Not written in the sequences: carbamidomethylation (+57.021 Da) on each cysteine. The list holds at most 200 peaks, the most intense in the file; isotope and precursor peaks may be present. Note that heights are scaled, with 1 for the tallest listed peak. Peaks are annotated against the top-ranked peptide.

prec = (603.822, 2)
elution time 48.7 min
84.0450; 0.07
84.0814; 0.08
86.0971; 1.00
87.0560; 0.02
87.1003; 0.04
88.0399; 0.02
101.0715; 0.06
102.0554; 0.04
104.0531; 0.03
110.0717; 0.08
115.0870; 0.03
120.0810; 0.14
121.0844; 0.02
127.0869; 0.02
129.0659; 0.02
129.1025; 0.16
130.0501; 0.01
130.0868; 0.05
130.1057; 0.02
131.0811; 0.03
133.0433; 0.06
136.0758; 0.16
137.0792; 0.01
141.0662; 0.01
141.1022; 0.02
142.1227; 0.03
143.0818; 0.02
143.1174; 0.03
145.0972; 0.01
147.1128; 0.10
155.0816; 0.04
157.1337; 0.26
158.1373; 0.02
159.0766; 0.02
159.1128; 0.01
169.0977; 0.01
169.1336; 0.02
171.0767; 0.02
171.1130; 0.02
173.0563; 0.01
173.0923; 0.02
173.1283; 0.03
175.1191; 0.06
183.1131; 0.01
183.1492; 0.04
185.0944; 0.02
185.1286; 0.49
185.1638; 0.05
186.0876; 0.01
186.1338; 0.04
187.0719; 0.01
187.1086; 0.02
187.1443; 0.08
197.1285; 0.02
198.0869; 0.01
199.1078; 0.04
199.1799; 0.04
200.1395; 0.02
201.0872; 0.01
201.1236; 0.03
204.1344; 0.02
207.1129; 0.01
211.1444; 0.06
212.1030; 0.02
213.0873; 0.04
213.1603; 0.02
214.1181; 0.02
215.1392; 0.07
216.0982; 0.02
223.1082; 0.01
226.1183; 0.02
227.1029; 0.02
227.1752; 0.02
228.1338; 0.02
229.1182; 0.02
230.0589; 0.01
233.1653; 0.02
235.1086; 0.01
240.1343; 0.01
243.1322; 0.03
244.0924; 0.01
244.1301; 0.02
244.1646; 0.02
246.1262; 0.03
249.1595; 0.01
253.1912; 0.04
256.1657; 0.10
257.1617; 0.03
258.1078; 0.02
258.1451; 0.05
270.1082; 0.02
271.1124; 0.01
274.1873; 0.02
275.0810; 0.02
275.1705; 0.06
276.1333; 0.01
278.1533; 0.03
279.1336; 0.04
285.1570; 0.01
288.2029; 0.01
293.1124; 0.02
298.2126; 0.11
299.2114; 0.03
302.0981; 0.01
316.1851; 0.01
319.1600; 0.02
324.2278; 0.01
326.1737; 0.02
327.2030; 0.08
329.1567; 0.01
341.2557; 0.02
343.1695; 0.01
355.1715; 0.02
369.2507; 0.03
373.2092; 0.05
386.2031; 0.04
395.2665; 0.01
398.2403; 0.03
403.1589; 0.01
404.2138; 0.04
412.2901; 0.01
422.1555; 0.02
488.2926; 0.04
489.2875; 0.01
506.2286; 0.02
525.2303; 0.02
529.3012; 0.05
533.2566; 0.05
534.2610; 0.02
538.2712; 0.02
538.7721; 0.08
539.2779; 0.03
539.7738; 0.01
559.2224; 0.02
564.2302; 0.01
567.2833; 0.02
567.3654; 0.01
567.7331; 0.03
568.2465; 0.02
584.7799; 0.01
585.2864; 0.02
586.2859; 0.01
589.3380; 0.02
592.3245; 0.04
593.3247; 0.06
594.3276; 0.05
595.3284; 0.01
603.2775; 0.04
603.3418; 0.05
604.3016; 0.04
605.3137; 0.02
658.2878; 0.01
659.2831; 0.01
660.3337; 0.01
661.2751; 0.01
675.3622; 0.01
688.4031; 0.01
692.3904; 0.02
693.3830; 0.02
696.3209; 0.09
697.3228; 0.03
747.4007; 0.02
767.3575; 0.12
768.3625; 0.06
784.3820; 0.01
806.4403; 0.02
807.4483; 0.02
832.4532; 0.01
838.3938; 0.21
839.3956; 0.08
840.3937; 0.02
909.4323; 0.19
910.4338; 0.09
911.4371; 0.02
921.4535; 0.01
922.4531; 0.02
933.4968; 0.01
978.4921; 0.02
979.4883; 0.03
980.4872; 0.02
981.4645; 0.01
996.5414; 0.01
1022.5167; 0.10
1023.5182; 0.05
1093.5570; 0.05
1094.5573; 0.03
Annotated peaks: 147.1128 is y1 +K, 275.1705 is y2 +Q, 404.2138 is y3 +E, 533.2566 is y4 +E, 696.3209 is y5 +Y, 767.3575 is y6 +A, 838.3938 is y7 +A, 909.4323 is y8 +A, 1022.5167 is y9 +L, 1093.5570 is y10 +A, 185.1286 is b2 +IA, 298.2126 is b3 +L, 369.2507 is b4 +A, 129.1025 is y1-H2O, 130.0868 is y1-NH3, 257.1617 is y2-H2O, 258.1451 is y2-NH3, 386.2031 is y3-H2O, 538.2712 is y10-H2O++, 538.7721 is y10-NH3++, 157.1337 is a2, 341.2557 is a4, 115.0870 is int. AA-CO, 143.0818 is int. AA, 207.1129 is int. AY-CO, 214.1181 is int. AAA, 235.1086 is int. AY, 256.1657 is int. ALA, 258.1078 is int. EQ, 293.1124 is int. YE, 327.2030 is int. ALAA, 422.1555 is int. YEE, 84.0450 is imm(E-H2O), 84.0814 is imm(K-NH3), 86.0971 is imm(L/I), 101.0715 is imm(Q), 102.0554 is imm(E), 136.0758 is imm(Y), 87.1003 is imm(L/I) iso1, 130.1057 is y1-H2O iso1, 137.0792 is imm(Y) iso1, 158.1373 is a2 iso1, 186.1338 is b2 iso1, 534.2610 is y4 iso1, 539.2779 is y10-NH3++ iso1, 697.3228 is y5 iso1, 768.3625 is y6 iso1, 839.3956 is y7 iso1, 840.3937 is y7 iso2, 910.4338 is y8 iso1, 911.4371 is y8 iso2, 1023.5182 is y9 iso1, 1094.5573 is y10 iso1
Possible identities:
1) IALAAAYEEQK (prob. 0.99)
Chemical formula: C54H87N13O18
Theoretical neutral mass: 1205.6292 Da
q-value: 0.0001
Source protein: Meiosis-specific nuclear structural protein 1 (GL50803_0016267, A8BS98)
Protein positions: 318-328
Taxon: Giardia intestinalis
Stretches of unproven order: none

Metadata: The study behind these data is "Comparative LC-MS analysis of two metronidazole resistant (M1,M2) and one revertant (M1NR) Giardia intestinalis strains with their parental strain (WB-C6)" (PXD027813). Taxon: Giardia lamblia ATCC 50803. Trophozoites grown to 80% confluence in TYI-S-33, PBS-washed pellets lysed in octyl glucopyranoside/6 M urea, reduced, alkylated, on-filter trypsin digest; label-free 150 min C18 reversed-phase gradient on Q Exactive Plus Orbitrap. Conditions of this sample: material: trophozoite cells; medium: TYI-S-33; strain: WB-C6; genotype: parental, metronidazole sensitive. For digestion, trypsin was used. Acquisition details: instrument Q Exactive Plus, fragmentation HCD.